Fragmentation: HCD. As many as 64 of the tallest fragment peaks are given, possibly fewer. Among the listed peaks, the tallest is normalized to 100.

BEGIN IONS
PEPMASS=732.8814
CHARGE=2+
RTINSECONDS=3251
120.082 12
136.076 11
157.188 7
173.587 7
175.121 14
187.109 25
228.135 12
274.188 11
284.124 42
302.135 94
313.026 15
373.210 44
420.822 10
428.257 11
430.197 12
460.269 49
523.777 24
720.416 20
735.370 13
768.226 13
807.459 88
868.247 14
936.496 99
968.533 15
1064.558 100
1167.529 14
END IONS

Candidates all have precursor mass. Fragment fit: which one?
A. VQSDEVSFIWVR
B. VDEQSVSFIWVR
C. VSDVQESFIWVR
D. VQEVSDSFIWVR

C = VSDVQESFIWVR. Matched b and y ions per candidate: 7 for A, 5 for B, 9 for C and 6 for D.

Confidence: 99%
Matched peaks: 1064.558 y(8), 936.496 y(7), 302.135 b(3), 807.459 y(6), 460.269 y(3), 284.124 b(3)-H2O, 187.109 b(2), 523.777 y(8)-H2O++, 720.416 y(5), 175.121 y(1), 228.135 int(VQ), 120.082 imm. F, 430.197 int(SDVQ), 274.188 y(2)